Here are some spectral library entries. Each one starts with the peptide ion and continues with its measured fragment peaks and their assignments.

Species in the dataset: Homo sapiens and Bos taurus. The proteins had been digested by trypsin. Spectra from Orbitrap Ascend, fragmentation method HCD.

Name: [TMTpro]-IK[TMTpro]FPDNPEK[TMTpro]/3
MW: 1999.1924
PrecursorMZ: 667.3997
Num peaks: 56
150.097 3
173.148 6
175.118 7
179.092 3
230.166 21
296.204 3
305.212 13 tag ion
323.224 10
339.202 4 y3^2+
339.730 3
388.292 7
390.299 8 a1
418.292 11 b1
423.227 6
425.806 4 b2^2+
440.276 4
451.313 15 y1
452.328 4
499.331 12 b3^2+
513.308 4
522.297 4
548.349 5
564.010 3
580.351 9 y2
605.371 27 b5^2+
647.398 3
658.421 4
661.393 7 precursor-18^3+
661.716 11 precursor-17^3+
662.064 7
662.385 20 b6^2+
677.409 19 y3
695.442 6
756.865 6
769.626 5
775.440 7 b8^2+
791.453 18 y4
792.445 11 int(K[TMTpro]FPD)
795.196 6
837.123 6
842.559 6
848.469 6
886.026 6
914.520 8
915.004 5
922.530 16
923.036 100
924.014 11
1003.545 14 y6
1054.622 8
1168.667 6
1177.644 19
1178.621 20
1179.676 11
1688.933 7
1689.969 20
Confidence: 99%

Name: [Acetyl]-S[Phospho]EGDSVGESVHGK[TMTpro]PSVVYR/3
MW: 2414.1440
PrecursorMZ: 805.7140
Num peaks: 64
175.118 20 y1
213.085 48
230.169 24
241.080 28 b2-98
298.101 21 b3-98
305.211 15 tag ion
338.180 6 y2
388.283 9
413.126 38 b4-98
418.295 12
437.247 7 y3
482.148 55
500.158 22 b5-98
553.222 8
573.650 7
576.852 8 y7^2+
581.215 19
583.075 8
605.362 47 y8^2+
610.400 10
635.682 14
661.361 6
662.364 28
673.891 65 y9^2+
720.398 56 y6
723.425 20 y10^2+
732.436 6
761.050 6
761.428 6
762.164 7
766.942 32 y11^2+
767.052 14
773.056 100 precursor-98^3+
782.851 7
785.289 8 b8-98
786.251 7
786.448 76
786.649 52
799.384 20 b13-98^2+
831.459 16 y12^2+
850.967 7 y13-18^2+
859.972 89 y13^2+
909.506 21 y14^2+
939.278 7
943.779 29
944.030 48
953.022 18 y15^2+
1002.498 6
1039.042 12 y17^2+
1053.597 11
1072.525 7
1081.016 15
1108.441 8 b11-98
1190.658 9
1191.654 10
1200.657 6
1205.998 11
1209.721 10 y8
1346.776 6 y9
1376.758 7
1377.757 7
1562.822 15
1563.815 16
1731.934 8
Confidence: 99%